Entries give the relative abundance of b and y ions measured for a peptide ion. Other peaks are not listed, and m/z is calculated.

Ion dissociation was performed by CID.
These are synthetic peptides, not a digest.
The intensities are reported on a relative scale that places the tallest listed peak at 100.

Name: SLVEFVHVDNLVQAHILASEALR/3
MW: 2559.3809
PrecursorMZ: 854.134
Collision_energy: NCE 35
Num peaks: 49
300.192 2 b3
359.240 5 y3
429.234 4 b4
488.283 2 y4
505.293 7 y9²⁺
513.766 2 b9²⁺
540.812 4 y10²⁺
570.788 2 b10²⁺
575.315 11 y5
576.303 7 b5
604.841 3 y11²⁺
627.330 3 b11²⁺
646.352 19 y6
654.375 6 y12²⁺
675.371 5 b6
676.864 3 b12²⁺
710.917 2 y13²⁺
740.893 3 b13²⁺
759.436 56 y7
767.939 10 y14²⁺
776.412 5 b14²⁺
812.430 10 b7
825.452 36 y15²⁺
844.941 17 b15²⁺
872.520 27 y8
874.986 23 y16²⁺
901.483 26 b16²⁺
911.499 9 b8
943.516 100 y17²⁺
958.025 9 b17²⁺
993.544 39 b18²⁺
1009.579 20 y9
1026.526 6 b9
1066.584 24 y19²⁺
1080.616 13 y10
1101.581 3 b20²⁺
1131.105 19 y20²⁺
1137.100 4 b21²⁺
1140.568 5 b10
1180.640 10 y21²⁺
1193.642 4 b22²⁺
1208.675 15 y11
1253.652 9 b11
1307.743 4 y12
1352.721 9 b12
1480.779 5 b13
1534.870 2 y14
1551.817 9 b14
1649.897 2 y15

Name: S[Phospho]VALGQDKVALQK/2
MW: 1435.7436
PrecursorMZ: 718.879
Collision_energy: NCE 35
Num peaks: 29
267.074 2 b2
275.171 4 y2
338.111 16 b3
388.255 8 y3
440.202 1 b8²⁺
451.195 5 b4
459.293 19 y4
465.274 2 y8²⁺
489.736 2 b9²⁺
493.785 9 y9²⁺
525.255 2 b10²⁺
550.327 40 y10²⁺
558.361 8 y5
585.846 100 y11²⁺
635.380 61 y12²⁺
636.275 2 b6
645.826 4 b12²⁺
686.456 29 y6
751.302 3 b7
801.483 8 y7
879.397 2 b8
929.541 4 y8
978.466 4 b9
986.563 44 y9
1049.503 11 b10
1099.647 10 y10
1162.587 9 b11
1170.684 1 y11
1290.645 11 b12

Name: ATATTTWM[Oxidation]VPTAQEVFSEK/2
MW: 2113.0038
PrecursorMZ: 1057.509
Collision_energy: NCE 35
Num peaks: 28
363.187 4 y3
510.256 8 y4
547.272 1 b6
609.324 3 y5
733.352 2 b7
738.367 5 y6
784.377 2 y13²⁺
834.901 5 y14²⁺
866.425 6 y7
880.387 4 b8
885.424 3 y15²⁺
935.948 5 y16²⁺
937.463 4 y8
971.467 5 y17²⁺
979.455 14 b9
1021.991 2 y18²⁺
1135.563 100 y10
1177.556 3 b11
1234.631 24 y11
1248.593 4 b12
1376.651 2 b13
1381.667 19 y12
1505.694 1 b14
1567.746 14 y13
1604.762 3 b15
1668.794 6 y14
1751.831 2 b16
1769.841 2 y15